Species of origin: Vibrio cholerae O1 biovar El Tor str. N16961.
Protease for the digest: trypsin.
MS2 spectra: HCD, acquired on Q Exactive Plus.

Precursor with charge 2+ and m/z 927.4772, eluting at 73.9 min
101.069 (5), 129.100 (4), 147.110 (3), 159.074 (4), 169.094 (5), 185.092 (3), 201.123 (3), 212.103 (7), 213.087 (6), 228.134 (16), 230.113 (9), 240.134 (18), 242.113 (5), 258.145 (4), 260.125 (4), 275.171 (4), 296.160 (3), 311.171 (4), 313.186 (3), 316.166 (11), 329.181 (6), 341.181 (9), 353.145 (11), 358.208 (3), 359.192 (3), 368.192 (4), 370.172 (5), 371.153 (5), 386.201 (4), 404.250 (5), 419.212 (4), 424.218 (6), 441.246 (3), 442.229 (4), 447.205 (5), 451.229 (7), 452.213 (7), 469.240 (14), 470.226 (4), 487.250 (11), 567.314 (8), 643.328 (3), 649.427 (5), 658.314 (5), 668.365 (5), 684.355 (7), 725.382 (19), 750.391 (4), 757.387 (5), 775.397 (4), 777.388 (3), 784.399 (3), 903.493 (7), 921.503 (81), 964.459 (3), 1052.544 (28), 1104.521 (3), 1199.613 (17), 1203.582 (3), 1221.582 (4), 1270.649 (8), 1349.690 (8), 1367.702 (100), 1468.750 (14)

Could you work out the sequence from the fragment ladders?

Precursor neutral mass is 1852.940 Da (m/z 927.4772, charge state 2+).

Stepping through the y ions from the C-terminus, beginning from water plus a proton (19.018):
y1 147.110: +128.092 = K
y(n) 404.250: +257.140 = a gap that may be E + K, or R + T (this step gives no order)
y(n) 567.314: +163.064 = Y
y(n) 668.365: +101.051 = T
y(n) 725.382: +57.017 = G
y(n) 921.503: +196.121 = a gap that may be P + V (this step gives no order)
y(n) 1052.544: +131.041 = M
y(n) 1199.613: +147.069 = F
y(n) 1270.649: +71.036 = A
y(n) 1367.702: +97.053 = P
y(n) 1468.750: +101.048 = T
The gap from the last y ion to the whole peptide (MH+) is 385.20, which corresponds to a gap, left open

From a start of one proton (1.007), the b ions read from the N-terminal end:
b2 159.074: +158.067 = a gap that may be A + S, or G + T (this step gives no order)
b3 258.145: +99.071 = V
b4 386.201: +128.056 = Q
b5 487.250: +101.049 = T

These steps get as far as [158.067]VQTPAFM[196.121]GTY[257.140]K, leaving the gaps open.

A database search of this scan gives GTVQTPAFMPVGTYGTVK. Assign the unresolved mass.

- GT: calculated 158.069, observed 158.067
- PV: calculated 196.121, observed 196.121
- GTV: calculated 257.138, observed 257.140
Peptide mass: 1852.939 Da (calculated).

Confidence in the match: 99%
Annotated peaks: [(101.069, "Imm-Q"), (147.110, "y1"), (159.074, "b2"), (201.123, "internal-TV"), (212.103, "internal-QT-H2O"), (228.134, "internal-VQ"), (230.113, "internal-QT"), (240.134, "b3-H2O"), (258.145, "b3"), (311.171, "internal-TVQ-H2O"), (316.166, "internal-PAF"), (329.181, "internal-TVQ"), (358.208, "a4"), (368.192, "b4-H2O"), (386.201, "b4"), (404.250, "y4"), (447.205, "internal-PAFM"), (469.240, "b5-H2O"), (470.226, "b5-NH3"), (487.250, "b5"), (567.314, "y5"), (643.328, "internal-PAFMPV"), (668.365, "y6"), (684.355, "y13++"), (725.382, "y7"), (784.399, "b8-H2O"), (903.493, "y9-H2O"), (921.503, "y9"), (1052.544, "y10"), (1199.613, "y11"), (1270.649, "y12"), (1349.690, "y13-H2O"), (1367.702, "y13"), (1468.750, "y14")]